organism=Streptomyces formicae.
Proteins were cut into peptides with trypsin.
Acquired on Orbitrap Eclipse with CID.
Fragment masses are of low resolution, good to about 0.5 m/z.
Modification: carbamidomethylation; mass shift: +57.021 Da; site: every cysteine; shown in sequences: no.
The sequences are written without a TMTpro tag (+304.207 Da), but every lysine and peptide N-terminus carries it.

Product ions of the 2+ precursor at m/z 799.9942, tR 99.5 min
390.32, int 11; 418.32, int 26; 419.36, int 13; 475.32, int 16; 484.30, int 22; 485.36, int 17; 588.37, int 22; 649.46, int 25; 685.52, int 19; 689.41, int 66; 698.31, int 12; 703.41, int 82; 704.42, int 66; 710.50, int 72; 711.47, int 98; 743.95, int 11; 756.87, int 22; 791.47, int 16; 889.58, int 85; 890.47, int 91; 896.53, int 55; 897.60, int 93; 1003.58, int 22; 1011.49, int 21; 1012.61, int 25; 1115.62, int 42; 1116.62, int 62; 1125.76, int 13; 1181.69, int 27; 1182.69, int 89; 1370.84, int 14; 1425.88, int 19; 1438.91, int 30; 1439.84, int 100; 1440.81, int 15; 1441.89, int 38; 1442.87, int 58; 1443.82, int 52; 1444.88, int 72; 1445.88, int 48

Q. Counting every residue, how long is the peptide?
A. It has 12 residues.

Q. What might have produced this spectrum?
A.
1. LGIDADLLPLVR 99%

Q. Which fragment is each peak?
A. a(1) (390.32); b(1) (418.32); b(2) (475.32); y(4) (484.30); b(3) (588.37); b(4)-H2O (685.52); b(4) (703.41); y(6) (710.50); b(6) (889.58); y(8) (896.53); y(9) (1011.49); b(8) (1115.62); y(11) (1181.69)

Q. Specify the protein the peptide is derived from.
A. DNA 3'-5' helicase (KY5_6030c, A0A291QHL9), residues 142 to 153.